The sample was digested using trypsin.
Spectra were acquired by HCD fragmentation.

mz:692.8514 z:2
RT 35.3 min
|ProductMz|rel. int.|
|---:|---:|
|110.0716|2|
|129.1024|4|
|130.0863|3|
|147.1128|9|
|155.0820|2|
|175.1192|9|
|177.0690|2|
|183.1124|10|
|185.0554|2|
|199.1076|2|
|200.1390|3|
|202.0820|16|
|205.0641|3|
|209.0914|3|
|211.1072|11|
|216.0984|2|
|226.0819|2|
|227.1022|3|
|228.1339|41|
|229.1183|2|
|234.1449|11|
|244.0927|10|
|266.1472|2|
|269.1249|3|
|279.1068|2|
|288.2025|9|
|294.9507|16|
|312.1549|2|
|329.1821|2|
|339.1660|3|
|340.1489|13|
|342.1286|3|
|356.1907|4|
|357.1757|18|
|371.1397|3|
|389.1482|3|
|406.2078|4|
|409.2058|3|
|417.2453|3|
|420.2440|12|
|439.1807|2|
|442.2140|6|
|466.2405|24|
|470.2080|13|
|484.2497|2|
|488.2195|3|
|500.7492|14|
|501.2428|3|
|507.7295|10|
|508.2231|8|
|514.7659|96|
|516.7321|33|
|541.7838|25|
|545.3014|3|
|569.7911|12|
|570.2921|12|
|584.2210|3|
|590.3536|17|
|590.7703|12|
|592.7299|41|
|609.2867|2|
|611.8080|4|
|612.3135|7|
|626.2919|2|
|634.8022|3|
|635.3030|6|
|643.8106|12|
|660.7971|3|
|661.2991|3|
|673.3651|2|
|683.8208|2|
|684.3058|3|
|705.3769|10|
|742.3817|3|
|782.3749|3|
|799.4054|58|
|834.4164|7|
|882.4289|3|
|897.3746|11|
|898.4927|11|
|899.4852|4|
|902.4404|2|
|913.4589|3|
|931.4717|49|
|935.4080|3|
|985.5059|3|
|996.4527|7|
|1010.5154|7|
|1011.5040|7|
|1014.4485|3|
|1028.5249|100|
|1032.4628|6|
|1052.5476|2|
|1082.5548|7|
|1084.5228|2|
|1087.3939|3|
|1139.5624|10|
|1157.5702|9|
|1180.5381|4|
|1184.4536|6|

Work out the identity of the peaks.
y1-H2O at 129.1024; y1-NH3 at 130.0863; y1 at 147.1128; int Q(deam)P-CO at 199.1076; a2 at 200.1390; b2-NH3 at 211.1072; int NQ(deam)-CO at 216.0984; int Q(deam)P at 227.1022; b2 at 228.1339; int NQ(deam) at 244.0927; a3 at 329.1821; b3-H2O at 339.1660; b3-NH3 at 340.1489; int PED at 342.1286; b3 at 357.1757; y4 at 420.2440; int PPED at 439.1807; y9++ at 466.2405; y10++ at 514.7659; y6 at 590.3536; int PPEDGI at 609.2867; y7 at 705.3769; y8 at 834.4164; y9-H2O at 913.4589; y9 at 931.4717; y10-H2O at 1010.5154; y10-NH3 at 1011.5040; y10 at 1028.5249; y11-H2O at 1139.5624; y11 at 1157.5702

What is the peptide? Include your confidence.
LNQ(deam)PPEDGISSVK
Conf.: 0.98
Other contenders: none close

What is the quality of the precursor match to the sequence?
Theoretical m/z 692.8514; mass error +0.1 ppm.

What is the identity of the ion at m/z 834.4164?
The ion at m/z 834.4164 is y8, corresponding to the last 8 residues (EDGISSVK), charge 1+.

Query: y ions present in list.
y1, y4, y6, y7, y8, y9, y10 and y11.

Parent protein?
Mitotic checkpoint protein BUB3 (BUB3, O43684), residues 9 to 21.